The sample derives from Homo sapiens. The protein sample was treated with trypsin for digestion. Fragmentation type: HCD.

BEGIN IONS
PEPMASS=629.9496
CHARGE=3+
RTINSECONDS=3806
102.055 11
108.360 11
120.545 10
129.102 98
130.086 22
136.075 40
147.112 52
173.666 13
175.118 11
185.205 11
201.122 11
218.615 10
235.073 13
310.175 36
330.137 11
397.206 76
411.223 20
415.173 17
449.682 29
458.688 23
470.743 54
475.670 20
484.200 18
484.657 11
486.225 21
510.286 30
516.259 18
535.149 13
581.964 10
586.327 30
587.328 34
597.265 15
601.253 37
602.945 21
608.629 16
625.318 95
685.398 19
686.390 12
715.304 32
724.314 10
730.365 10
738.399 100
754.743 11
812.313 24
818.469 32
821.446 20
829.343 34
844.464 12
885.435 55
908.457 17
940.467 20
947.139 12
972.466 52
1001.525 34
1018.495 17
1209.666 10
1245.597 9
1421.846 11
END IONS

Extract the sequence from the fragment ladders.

The precursor appears at m/z 629.9496 with charge 3+; its neutral mass is 1886.827 Da.

Beginning at water plus a proton (19.018), read the y ions from the C-terminus:
y1 147.112: +128.094 = K
y2 310.175: +163.063 = Y
y3 397.206: +87.031 = S
y4 510.286: +113.080 = L/I
y5 625.318: +115.032 = D
y6 738.399: +113.081 = L/I
y7 885.435: +147.036 = M(+15.99)
y8 972.466: +87.031 = S
Gap from the last y ion to MH+: 915.37 = a stretch that the mass alone does not identify

b series (read from the N-terminus; start 1.007, a proton):
b ion 486.225: +485.218 = a stretch that the mass alone does not identify
b ion 601.253: +115.028 = D
b ion 715.304: +114.051 = N
b ion 829.343: +114.039 = N

Joining the ladders at b 829.343 and y 972.466: 87.03 = S

From these steps alone: (485.218 Da)DNNSSM[Oxidation]LDLSYK. Leu and Ile weigh the same, so both are written L.

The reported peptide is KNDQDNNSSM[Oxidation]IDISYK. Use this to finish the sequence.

- KNDQ: calculated 485.223, observed 485.218
Calculated mass 1886.832 Da; observed 1886.827 Da.

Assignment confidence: high, 99%
Identified fragments: y1+ at 147.112 | y2+ at 310.175 | y3+ at 397.206 | y4+ at 510.286 | y5+ at 625.318 | y6+ at 738.399 | y7+ at 885.435 | y8+ at 972.466 | b4+ at 486.225 | b5+ at 601.253 | b6+ at 715.304 | b7+ at 829.343 | b7++ at 415.173 | b8++ at 458.688 | y1-H2O+ at 129.102 | y1-NH3+ at 130.086 | b7-NH3+ at 812.313 | b8-H2O++ at 449.682 | internal IS at 201.122 | internal SM[Oxidation] at 235.073 | Y immonium at 136.075